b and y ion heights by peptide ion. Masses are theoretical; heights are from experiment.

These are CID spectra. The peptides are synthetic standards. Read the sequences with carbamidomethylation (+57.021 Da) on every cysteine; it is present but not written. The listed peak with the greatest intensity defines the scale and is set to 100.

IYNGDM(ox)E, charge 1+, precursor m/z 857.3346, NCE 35
277.155; 6 <b2> / 295.096; 18 <y2> / 391.198; 4 <b3> / 410.123; 10 <y3> / 448.219; 3 <b4> / 467.144; 17 <y4> / 563.246; 52 <b5> / 581.187; 100 <y5> / 710.281; 24 <b6> / 744.250; 20 <y6>

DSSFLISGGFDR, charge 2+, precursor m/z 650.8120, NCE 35
290.098; 3 <b3> / 376.190; 2 <y7 2+> / 437.167; 10 <b4> / 494.236; 13 <y4> / 550.251; 38 <b5> / 551.257; 65 <y5> / 593.299; 1 <y11 2+> / 638.289; 100 <y6> / 663.335; 24 <b6> / 750.367; 30 <b7> /
751.373; 71 <y7> / 807.388; 6 <b8> / 864.457; 33 <y8> / 1011.526; 10 <y9> / 1098.558; 2 <y10> / 1126.505; 2 <b11>

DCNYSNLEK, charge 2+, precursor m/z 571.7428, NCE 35
276.155; 47 <y2> / 389.239; 8 <y3> / 390.108; 12 <b3> / 503.282; 13 <y4> / 514.229; 9 <y8 2+> / 553.171; 36 <b4> / 590.314; 65 <y5> / 640.203; 4 <b5> / 753.378; 42 <y6> / 754.246; 15 <b6> /
867.421; 100 <y7> / 996.373; 8 <b8>

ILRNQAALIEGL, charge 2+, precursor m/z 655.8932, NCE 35
227.175; 1 <b2> / 318.166; 21 <y3> / 383.277; 6 <b3> / 384.230; 4 <b7 2+> / 431.250; 24 <y4> / 440.772; 24 <b8 2+> / 497.319; 35 <b4> / 542.809; 3 <y10 2+> / 544.334; 20 <y5> / 561.835; 93 <b10 2+> /
590.346; 75 <b11 2+> / 599.351; 5 <y11 2+> / 615.371; 12 <y6> / 625.378; 11 <b5> / 686.408; 3 <y7> / 696.415; 15 <b6> / 767.452; 37 <b7> / 814.467; 2 <y8> / 880.536; 70 <b8> / 928.510; 3 <y9> /
993.620; 100 <b9> / 1084.611; 4 <y10> / 1122.663; 5 <b10> / 1179.684; 3 <b11>

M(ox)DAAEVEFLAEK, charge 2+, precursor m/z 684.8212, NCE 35
263.070; 38 <b2> / 276.155; 9 <y2> / 334.107; 51 <b3> / 347.193; 34 <y3> / 368.697; 3 <y6 2+> / 405.144; 32 <b4> / 418.232; 1 <y7 2+> / 460.277; 25 <y4> / 482.753; 4 <y8 2+> / 518.271; 3 <y9 2+> /
534.186; 34 <b5> / 553.790; 6 <y10 2+> / 607.345; 31 <y5> / 633.255; 24 <b6> / 736.388; 74 <y6> / 762.297; 10 <b7> / 835.456; 84 <y7> / 909.366; 13 <b8> / 964.499; 85 <y8> / 1022.450; 24 <b9> /
1035.536; 100 <y9> / 1093.487; 10 <b10> / 1106.573; 46 <y10> / 1221.600; 10 <y11> / 1222.530; 15 <b11>

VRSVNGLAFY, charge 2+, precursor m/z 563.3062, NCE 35
182.081; 16 <y1> / 256.177; 4 <b2> / 329.150; 58 <y2> / 399.235; 9 <b8 2+> / 400.187; 16 <y3> / 442.277; 7 <b4> / 472.769; 69 <b9 2+> / 513.271; 2 <y4> / 556.320; 6 <b5> / 613.342; 2 <b6> /
684.335; 4 <y6> / 726.426; 40 <b7> / 797.463; 100 <b8> / 870.436; 6 <y8> / 944.531; 53 <b9>

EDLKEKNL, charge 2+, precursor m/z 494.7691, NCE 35
245.077; 2 <b2> / 246.145; 3 <y2> / 372.734; 19 <y6 2+> / 374.240; 2 <y3> / 429.222; 9 <b7 2+> / 430.248; 4 <y7 2+> / 486.256; 100 <b4> / 503.282; 3 <y4> / 615.298; 2 <b5> / 631.377; 3 <y5> /
743.393; 3 <b6> / 744.461; 5 <y6>